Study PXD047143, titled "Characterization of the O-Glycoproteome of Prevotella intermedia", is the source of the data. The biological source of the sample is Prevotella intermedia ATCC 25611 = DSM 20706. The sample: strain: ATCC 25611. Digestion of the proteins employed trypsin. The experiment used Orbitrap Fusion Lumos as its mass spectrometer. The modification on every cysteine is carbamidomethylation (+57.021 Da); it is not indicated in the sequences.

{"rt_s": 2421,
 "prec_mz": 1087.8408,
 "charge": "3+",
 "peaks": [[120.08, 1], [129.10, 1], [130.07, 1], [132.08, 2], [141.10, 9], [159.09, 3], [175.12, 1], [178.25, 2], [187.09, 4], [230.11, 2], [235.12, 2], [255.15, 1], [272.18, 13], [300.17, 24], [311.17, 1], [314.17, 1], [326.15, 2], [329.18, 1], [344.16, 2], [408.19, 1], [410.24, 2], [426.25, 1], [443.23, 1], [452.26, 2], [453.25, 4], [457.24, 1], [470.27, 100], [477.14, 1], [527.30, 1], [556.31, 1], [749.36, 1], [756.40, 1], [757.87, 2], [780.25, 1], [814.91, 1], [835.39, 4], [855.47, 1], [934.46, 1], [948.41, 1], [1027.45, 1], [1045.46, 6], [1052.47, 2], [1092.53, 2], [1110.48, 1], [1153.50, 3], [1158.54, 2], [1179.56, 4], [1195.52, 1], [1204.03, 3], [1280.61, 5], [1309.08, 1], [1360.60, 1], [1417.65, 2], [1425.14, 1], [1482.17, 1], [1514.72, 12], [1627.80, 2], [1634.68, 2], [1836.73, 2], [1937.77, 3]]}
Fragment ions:
175.12 y1
835.39 y7
934.46 y8
1092.53 y10
1179.56 y11
1280.61 y12
1514.72 y14
757.87 y14²⁺
1627.80 y15
1052.47 y19²⁺
1153.50 y21²⁺
1204.03 y22²⁺
1425.14 y27²⁺
300.17 b2
470.27 b4
527.30 b5
756.40 b7
855.47 b8
453.25 y4-NH3
1195.52 y22-NH3²⁺
1309.08 y24-NH3²⁺
452.26 b4-H2O
272.18 a2
230.11 int(TQ)
235.12 int(PH)
311.17 int(TQV-H2O)
326.15 int(HTS)
329.18 int(TQV)
344.16 int(GGTQ)
477.14 int(SDNC)
159.09 imm. W
Proposed sequence: LWIGGTQVTSDNCSDLPHTSGTVSYDPPTR, probability 99%
Modifications: only the fixed ones | Intensity explained: 78% | Order taken from the database: L1-W2, T6-Q7, S10-D11, N12-D15, P17-H18, G21-T22, S24-T29